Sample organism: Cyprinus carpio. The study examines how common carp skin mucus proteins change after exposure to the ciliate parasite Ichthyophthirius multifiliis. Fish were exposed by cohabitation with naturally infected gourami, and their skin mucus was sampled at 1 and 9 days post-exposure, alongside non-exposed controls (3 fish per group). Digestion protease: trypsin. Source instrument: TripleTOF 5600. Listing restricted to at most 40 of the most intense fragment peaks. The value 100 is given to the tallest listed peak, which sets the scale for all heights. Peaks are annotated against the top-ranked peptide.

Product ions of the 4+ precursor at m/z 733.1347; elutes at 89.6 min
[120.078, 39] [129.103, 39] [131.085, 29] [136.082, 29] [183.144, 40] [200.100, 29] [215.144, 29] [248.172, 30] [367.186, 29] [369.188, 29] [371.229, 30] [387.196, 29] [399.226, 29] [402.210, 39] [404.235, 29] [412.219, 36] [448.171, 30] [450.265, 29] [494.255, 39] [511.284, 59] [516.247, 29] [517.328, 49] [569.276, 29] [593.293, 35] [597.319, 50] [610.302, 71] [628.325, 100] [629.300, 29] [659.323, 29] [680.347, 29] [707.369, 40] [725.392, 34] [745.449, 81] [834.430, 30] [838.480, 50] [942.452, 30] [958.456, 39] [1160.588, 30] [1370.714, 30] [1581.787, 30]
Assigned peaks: 517.328 = y5 | 745.449 = y7 | 1581.787 = y14 | 371.229 = b3 | 628.325 = b5 | 725.392 = b6 | 838.480 = b7 | 129.103 = y1-H2O | 680.347 = y12-H2O(2+) | 1370.714 = y13-CH4SO | 707.369 = b6-H2O | 399.226 = internal DIIG | 412.219 = internal PISN | 120.078 = F immonium
Leading candidate: EKLEQPIPISNVFGQDEM[Oxidation]IDIIGVTK [0.90]
Formula: C130H213N31O43S; Calculated monoisotopic mass: 2928.5154 Da; Mass error: -2.0 ppm; Bond coverage: 7 of 25; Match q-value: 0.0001; Taxon: Cyprinus carpio; Neutral mass: 2928.510 Da